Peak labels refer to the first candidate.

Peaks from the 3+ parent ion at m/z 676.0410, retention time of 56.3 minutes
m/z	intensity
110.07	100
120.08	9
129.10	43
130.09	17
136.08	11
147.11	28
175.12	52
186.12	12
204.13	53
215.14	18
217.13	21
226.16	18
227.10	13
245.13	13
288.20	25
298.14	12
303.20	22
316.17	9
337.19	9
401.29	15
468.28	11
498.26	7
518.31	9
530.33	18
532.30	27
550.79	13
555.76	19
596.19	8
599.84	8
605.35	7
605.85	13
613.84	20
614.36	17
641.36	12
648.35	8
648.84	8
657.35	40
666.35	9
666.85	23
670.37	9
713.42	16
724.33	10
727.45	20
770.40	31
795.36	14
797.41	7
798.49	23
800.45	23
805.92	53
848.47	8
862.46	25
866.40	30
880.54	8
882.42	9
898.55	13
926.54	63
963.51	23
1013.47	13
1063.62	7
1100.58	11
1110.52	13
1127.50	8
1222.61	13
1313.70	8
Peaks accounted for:
y1: 147.11
y2: 204.13
y3: 303.20
y7: 713.42
y8: 800.45
y9: 963.51
y10: 1100.58
y10++: 550.79
b3++: 186.12
b6: 614.36
b7: 727.45
b8: 798.49
b9: 926.54
b10++: 532.30
b11++: 613.84
b12: 1313.70
b12++: 657.35
b14++: 770.40
b15++: 805.92
b16++: 862.46
y1-H2O: 129.10
y1-NH3: 130.09
b12-H2O++: 648.35
b12-NH3++: 648.84
b15-NH3++: 797.41
a9: 898.55
p-NH3+++: 670.37
internal TI: 215.14
internal PE: 227.10
internal PEA: 298.14
Imm-H: 110.07
Imm-Y: 136.08
Call: RTIVSGIAQHYSPEALVGK (confident)
Mods: none | Theoretical neutral mass: 2025.1007 Da | Share of listed intensity explained: 64% | Cleavages seen: 13 of 18 | From protein: Methionine--tRNA ligase (metG, A0A857DEP2) | Location: 600-618 | Measured neutral mass: 2025.101 Da | Residues the ladder does not order: R1-I3, V4-G6, P13-E14

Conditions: Species of origin: Dehalobacter restrictus. Protease: trypsin. Acquisition details: instrument Orbitrap Exploris 480, fragmentation HCD.